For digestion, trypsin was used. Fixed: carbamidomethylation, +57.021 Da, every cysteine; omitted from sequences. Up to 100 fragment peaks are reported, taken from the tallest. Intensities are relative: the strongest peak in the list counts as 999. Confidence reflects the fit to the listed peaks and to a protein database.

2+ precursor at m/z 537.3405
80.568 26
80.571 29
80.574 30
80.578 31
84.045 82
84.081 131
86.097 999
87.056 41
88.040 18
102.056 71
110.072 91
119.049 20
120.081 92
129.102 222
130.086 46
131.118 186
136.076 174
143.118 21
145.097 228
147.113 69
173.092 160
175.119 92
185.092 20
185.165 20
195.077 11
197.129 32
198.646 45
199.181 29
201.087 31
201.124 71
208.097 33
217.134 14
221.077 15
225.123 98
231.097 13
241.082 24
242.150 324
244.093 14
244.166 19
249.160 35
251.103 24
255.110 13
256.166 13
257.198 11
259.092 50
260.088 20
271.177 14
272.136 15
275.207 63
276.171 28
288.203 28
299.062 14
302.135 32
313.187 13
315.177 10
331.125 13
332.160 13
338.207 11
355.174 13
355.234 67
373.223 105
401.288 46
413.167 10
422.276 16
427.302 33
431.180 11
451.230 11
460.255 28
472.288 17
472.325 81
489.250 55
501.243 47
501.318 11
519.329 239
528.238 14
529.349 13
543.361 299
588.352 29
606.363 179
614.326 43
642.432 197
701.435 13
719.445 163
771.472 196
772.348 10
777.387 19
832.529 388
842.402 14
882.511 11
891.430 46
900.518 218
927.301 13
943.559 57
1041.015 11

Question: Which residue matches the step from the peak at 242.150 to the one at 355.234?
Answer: The spacing of 113.084 matches leucine or isoleucine (L/I), whose residue mass is 113.084.

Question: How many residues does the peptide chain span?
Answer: The peptide is 9 residues long.

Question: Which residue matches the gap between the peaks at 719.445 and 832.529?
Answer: For a gap of 113.084, the match is leucine or isoleucine (L/I), with residue mass 113.084.

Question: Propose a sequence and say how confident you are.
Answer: LQLLSPFKK - confident

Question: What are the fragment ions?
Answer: 86.097 imm L/I | 832.529 y7 | 242.150 b2 | 519.329 y4 | 129.102 y1-H2O | 606.363 y5 | 719.445 y6 | 84.081 imm K-NH3 | 373.223 int(PFK) | 225.123 b2-NH3 | 120.081 imm F | 84.045 imm Q-NH3 | 201.124 int(LS) | 147.113 y1 | 355.234 b3 | 275.207 y2 | 943.559 y8-NH3 | 130.086 y1-NH3 | 588.352 y5-H2O | 460.255 int(SPFK) | 276.171 int(FK) | 185.092 int(SP) | 472.288 y8-NH3++ | 422.276 y3 | 332.160 int(SPF) | 701.435 y6-H2O | 501.318 y4-H2O | 338.207 b3-NH3 | 257.198 y2-H2O